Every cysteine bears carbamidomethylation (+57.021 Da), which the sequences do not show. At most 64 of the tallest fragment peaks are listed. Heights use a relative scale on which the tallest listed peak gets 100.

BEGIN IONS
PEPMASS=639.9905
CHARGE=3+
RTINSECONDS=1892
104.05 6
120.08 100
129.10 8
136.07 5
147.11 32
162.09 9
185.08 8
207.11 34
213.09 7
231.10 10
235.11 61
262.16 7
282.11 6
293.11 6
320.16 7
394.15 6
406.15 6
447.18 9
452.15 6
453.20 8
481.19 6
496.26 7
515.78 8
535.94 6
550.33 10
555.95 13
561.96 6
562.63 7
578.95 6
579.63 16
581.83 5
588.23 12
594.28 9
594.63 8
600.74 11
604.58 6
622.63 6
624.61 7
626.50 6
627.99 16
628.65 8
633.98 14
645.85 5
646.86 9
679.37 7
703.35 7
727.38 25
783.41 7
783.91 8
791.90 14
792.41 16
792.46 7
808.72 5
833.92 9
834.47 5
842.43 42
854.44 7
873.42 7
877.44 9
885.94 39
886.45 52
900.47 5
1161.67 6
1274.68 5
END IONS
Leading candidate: FSTEYELQQLEQFKK
Confidence in the match: confident, 99%
Close rivals: none in contention
Mods: none | Calculated monoisotopic mass: 1916.9520 Da | Explained intensity: 68% | Bonds covered: 10 of 14 | From protein: Aminopeptidase N (ANPEP, P15144) | Residues: 909-923 | Precursor neutral mass: 1916.950 Da | Order not fixed by the main ion series: L7-Q9, Q12-K14
Fragment ions:
mz,ion
120.08,imm F
129.10,y1-H2O
136.07,imm Y
147.11,y1
207.11,a2
213.09,internal-TE-H2O
231.10,internal-TE
235.11,b2
293.11,internal-EY
447.18,b4-H2O
481.19,internal-STEY
515.78,y8-H2O++
550.33,y4
561.96,y13+++
633.98,precursor-H2O+++
645.85,y10++
679.37,y5
727.38,y11++
783.41,y12-NH3++
783.91,y12-NH3++ 13C
791.90,y12++
792.41,y12++ 13C
792.46,y6
833.92,y13-NH3++
842.43,y13++
877.44,y14-NH3++
885.94,y14++
886.45,y14++ 13C
1161.67,y9

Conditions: Taxon: Homo sapiens. The sample: strain: HepaRG; material: differentiated HepaRG cells; genotype: vector control. Protease: trypsin. Instrument = 6550 iFunnel Q-TOF LC/MS.